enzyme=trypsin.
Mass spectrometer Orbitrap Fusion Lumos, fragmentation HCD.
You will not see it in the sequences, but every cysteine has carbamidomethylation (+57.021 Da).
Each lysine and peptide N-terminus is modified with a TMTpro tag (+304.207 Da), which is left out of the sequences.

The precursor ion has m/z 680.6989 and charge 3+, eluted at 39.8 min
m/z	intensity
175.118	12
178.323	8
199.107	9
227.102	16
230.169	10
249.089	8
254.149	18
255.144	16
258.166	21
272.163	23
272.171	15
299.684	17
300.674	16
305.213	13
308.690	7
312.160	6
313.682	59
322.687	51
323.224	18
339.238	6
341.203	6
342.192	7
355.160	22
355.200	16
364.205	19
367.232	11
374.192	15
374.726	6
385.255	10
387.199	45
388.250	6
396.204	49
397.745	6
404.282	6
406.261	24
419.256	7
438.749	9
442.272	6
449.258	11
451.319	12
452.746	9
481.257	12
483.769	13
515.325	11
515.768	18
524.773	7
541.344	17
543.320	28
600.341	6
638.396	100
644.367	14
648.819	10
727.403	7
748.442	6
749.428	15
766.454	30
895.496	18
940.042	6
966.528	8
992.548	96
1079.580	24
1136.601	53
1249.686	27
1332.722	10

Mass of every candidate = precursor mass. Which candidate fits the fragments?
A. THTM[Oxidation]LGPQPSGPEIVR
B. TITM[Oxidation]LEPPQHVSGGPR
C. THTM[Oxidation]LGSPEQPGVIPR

Candidate C, THTM[Oxidation]LGSPEQPGVIPR.

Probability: 99%
Marked peaks: 175.12 (y1); 272.17 (y2); 385.26 (y3); 541.34 (y5); 638.40 (y6); 766.45 (y7); 895.50 (y8); 992.55 (y9); 1079.58 (y10); 1136.60 (y11); 1249.69 (y12); 406.26 (b1); 543.32 (b2); 272.16 (b2 2+); 644.37 (b3); 322.69 (b3 2+); 396.20 (b4 2+); 452.75 (b5 2+); 481.26 (b6 2+); 524.77 (b7 2+); 255.14 (y2-NH3); 749.43 (y7-NH3); 1332.72 (y13-CH4SO); 313.68 (b3-H2O 2+); 727.40 (b4-CH4SO); 387.20 (b4-H2O 2+); 515.77 (b7-H2O 2+); 515.33 (a2); 199.11 (internal-PE-CO); 227.10 (internal-PE); 249.09 (internal-TM[Oxidation]); 254.15 (internal-PGV); 355.16 (internal-PEQ); 367.23 (internal-PGVI); 305.21 (cleaved tag)